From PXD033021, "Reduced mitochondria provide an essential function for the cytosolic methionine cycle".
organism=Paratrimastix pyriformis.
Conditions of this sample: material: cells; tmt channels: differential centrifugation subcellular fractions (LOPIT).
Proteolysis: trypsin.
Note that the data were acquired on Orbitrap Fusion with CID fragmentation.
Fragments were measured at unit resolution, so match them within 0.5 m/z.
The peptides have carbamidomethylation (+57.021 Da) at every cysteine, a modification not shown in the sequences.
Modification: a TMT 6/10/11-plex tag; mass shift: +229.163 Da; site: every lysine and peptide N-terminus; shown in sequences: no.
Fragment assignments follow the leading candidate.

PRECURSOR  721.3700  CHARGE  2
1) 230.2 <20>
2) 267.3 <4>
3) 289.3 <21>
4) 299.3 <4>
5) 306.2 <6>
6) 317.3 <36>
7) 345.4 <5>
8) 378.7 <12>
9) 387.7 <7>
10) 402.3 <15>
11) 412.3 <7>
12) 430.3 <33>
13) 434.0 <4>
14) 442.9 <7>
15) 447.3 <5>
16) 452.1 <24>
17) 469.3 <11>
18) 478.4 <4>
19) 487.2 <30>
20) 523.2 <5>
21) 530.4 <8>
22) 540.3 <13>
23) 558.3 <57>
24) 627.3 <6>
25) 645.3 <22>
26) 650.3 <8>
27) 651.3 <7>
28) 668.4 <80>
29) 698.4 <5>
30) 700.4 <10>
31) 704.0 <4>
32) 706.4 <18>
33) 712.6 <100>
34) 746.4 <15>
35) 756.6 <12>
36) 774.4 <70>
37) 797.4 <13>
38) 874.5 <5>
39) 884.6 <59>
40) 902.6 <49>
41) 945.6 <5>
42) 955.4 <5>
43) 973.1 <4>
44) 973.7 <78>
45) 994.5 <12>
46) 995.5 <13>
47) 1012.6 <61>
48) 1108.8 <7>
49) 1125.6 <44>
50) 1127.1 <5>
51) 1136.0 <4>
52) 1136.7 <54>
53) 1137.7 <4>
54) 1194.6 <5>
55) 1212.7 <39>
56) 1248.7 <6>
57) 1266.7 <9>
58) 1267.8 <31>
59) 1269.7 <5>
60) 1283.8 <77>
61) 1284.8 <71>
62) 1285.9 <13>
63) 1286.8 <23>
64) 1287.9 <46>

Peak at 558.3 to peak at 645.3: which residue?
That is a gap of 87.0, so it matches serine (S) (residue mass 87.0).

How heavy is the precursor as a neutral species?
1440.725 Da; that is (m/z − 1.00728) times 2.

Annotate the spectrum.
y2 306.2 | y3 469.3 | y4 540.3 | y5 668.4 | y6 797.4 | y7 884.6 | y7^2 442.9 | y8 1012.6 | y9 1125.6 | b1 317.3 | b2 430.3 | b3 558.3 | b4 645.3 | b5 774.4 | b6 902.6 | b7 973.7 | b8 1136.7 | b9 1267.8 | y8-18 994.5 | y8-17 995.5 | b2-18 412.3 | b4-18 627.3 | b5-18 756.6 | a2 402.3 | a3 530.4 | a6 874.5 | a7 945.6 | a1 or y2-17 289.3 | parent-18^2 712.6 | b8+i 1137.7

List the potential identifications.
SIQSEQAYMR
Posterior probability: 99%
Alternatives: none

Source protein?
Glycoprotein 25l (PAPYR_1553, A0ABQ8UWD0), residues 149 to 158.